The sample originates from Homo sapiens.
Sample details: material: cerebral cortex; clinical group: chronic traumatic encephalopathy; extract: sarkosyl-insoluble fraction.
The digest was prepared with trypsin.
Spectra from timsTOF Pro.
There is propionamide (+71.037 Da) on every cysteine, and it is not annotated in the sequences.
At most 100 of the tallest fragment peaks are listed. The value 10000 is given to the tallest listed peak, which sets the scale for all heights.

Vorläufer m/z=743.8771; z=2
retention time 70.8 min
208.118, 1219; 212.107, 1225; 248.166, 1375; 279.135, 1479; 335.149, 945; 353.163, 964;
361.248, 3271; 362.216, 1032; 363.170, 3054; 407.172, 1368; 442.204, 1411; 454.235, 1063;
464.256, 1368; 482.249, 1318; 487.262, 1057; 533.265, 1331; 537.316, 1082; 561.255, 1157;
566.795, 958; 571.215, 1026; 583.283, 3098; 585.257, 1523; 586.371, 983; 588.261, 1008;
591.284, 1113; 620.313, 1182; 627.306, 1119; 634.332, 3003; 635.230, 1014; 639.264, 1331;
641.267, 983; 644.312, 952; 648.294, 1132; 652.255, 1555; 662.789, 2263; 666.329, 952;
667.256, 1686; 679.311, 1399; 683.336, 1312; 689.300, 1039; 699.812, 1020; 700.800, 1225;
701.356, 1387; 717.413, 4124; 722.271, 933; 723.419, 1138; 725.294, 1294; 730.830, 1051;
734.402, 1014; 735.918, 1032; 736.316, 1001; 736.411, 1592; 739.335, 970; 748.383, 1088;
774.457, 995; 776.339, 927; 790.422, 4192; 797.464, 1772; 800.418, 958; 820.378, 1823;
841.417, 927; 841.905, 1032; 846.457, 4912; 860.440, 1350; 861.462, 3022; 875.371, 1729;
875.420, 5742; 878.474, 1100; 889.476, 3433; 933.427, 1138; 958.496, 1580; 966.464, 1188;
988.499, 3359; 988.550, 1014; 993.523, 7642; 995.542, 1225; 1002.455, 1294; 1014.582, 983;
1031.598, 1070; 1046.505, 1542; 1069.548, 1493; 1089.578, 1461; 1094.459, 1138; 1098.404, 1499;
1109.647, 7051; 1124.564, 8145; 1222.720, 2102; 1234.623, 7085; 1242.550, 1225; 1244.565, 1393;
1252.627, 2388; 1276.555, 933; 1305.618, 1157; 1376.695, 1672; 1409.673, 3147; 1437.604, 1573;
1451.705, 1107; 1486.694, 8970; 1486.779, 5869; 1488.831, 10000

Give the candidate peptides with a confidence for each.
SFQMFENEIITK - very likely

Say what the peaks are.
{"361.248": "y3", "717.413": "y6", "846.457": "y7", "993.523": "y8", "1124.564": "y9", "1252.627": "y10", "363.170": "b3", "641.267": "b5", "1234.623": "y10-H2O", "407.172": "internal-FQM"}

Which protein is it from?
Dedicator of cytokinesis protein 1 (DOCK1, Q14185), residues 1120 to 1131.

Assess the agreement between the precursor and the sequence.
Error +15.0 ppm vs. calculated m/z 743.8660.

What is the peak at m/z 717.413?
At m/z 717.413: y6, corresponding to the last 6 residues (NEIITK), charge 1+.

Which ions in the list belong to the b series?
b3 and b5.